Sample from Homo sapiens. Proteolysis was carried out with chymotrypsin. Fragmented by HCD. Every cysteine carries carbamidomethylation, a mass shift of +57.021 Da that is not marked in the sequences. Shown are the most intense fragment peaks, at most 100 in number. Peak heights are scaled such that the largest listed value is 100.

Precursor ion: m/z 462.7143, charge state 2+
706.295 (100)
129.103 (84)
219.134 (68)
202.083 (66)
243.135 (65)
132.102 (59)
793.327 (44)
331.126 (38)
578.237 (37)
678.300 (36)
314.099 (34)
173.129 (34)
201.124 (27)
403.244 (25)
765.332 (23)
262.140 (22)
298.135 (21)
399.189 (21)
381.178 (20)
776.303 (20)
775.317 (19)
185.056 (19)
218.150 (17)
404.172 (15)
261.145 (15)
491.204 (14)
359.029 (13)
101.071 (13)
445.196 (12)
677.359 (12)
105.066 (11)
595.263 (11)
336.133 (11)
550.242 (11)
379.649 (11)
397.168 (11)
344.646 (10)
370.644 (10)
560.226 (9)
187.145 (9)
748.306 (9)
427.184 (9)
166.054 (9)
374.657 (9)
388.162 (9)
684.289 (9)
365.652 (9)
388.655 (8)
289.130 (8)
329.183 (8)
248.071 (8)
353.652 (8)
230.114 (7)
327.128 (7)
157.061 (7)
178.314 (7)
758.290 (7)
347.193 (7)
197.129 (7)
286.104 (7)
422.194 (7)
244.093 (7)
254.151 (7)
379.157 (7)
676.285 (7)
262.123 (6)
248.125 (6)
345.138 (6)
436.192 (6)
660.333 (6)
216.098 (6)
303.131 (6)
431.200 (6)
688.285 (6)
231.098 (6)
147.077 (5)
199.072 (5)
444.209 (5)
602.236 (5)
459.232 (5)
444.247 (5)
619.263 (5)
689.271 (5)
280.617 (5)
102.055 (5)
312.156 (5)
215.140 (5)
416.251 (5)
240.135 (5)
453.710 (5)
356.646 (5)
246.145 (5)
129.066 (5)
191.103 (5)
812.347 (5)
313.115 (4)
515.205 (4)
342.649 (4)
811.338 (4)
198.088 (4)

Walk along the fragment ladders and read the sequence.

With a charge of 2+, the precursor at m/z 462.7143 amounts to 923.414 Da as a neutral molecule.

y ladder as read from the C-terminus, with water plus a proton (19.018) as the base:
y1 132.102: +113.084 = L/I
y2 219.134: +87.032 = S
y3 347.193: +128.059 = Q
y? 677.359: +330.166 = an open gap
Interval from the last y ion to the full peptide (MH+): 247.06 = possibly C(+57.02) + S

Reading the b ions from the N-terminus, with a proton (1.007) as the start:
b2 248.071: +247.064 = possibly C(+57.02) + S
b3 404.172: +156.101 = R
b4 491.204: +87.032 = S
b5 578.237: +87.033 = S
b6 706.295: +128.058 = Q
b7 793.327: +87.032 = S
Gap from the last b ion to MH+ - H2O: 113.08 = L/I

That gives [247.064]RSSQSL; these steps do not settle the rest. Read L as L or I.

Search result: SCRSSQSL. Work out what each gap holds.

SC(cam) accounts for the 247.064 gap (calc. 247.063).
Total: 923.413 Da calculated, 923.414 Da from the precursor.

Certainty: confident
Ion assignments: 706.295 -> b6; 219.134 -> y2; 132.102 -> y1; 793.327 -> b7; 578.237 -> b5; 678.300 -> a6; 201.124 -> y2-18; 765.332 -> a7; 776.303 -> b7-17; 775.317 -> b7-18; 404.172 -> b3; 491.204 -> b4; 101.071 -> immonium Q; 677.359 -> y6; 550.242 -> a5; 397.168 -> b7^2; 344.646 -> b6-18^2; 560.226 -> b5-18; 388.162 -> b7-18^2; 388.655 -> b7-17^2; 329.183 -> y3-18; 248.071 -> b2; 353.652 -> b6^2; 347.193 -> y3; 345.138 -> b6-17^2; 660.333 -> y6-17; 303.131 -> int. SSQ; 688.285 -> b6-18; 459.232 -> int. RSSQ; 689.271 -> b6-17; 280.617 -> b5-18^2; 453.710 -> prec-18^2